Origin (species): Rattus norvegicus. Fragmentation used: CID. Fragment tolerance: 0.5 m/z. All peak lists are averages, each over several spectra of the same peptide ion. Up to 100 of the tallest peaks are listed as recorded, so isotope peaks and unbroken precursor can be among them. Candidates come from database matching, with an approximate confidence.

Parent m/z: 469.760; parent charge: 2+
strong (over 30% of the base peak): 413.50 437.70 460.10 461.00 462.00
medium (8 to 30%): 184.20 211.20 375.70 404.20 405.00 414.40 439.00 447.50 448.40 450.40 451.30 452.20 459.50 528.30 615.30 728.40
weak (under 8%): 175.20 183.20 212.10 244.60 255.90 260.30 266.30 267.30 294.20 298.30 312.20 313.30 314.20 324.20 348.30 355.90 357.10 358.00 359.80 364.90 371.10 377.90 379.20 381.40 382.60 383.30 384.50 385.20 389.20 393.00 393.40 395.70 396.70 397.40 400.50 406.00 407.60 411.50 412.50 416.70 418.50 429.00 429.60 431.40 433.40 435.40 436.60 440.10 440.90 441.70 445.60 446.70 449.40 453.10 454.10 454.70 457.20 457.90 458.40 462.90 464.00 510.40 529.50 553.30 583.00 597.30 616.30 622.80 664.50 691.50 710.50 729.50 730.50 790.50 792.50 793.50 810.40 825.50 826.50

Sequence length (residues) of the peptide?
The peptide is 8 residues long.

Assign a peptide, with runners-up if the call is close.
{"IPLSPM(+15.99)HK": "confident, 99%"}

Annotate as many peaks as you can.
- 413.50: y7^2+
- 461.00: parent-H2O^2+
- 404.20: y7-H2O^2+
- 728.40: y6
- 615.30: y5
- 528.30: y4
- 211.20: b2
- 729.50: y6 13C
- 792.50: b7
- 616.30: y5 13C
- 324.20: b3
- 825.50: y7
- 597.30: y5-H2O
- 183.20: a2
- 793.50: b7 13C
- 826.50: y7 13C

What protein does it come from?
Ectonucleotide pyrophosphatase/phosphodiesterase family member 1 (Enpp1, Q924C3), residues 699 to 706.

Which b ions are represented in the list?
b2, b3 and b7.

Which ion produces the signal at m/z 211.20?
The annotation at m/z 211.20 is b2, which stands for the first 2 residues (IP), charge 1+.

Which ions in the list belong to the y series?
y4, y5, y6 and y7.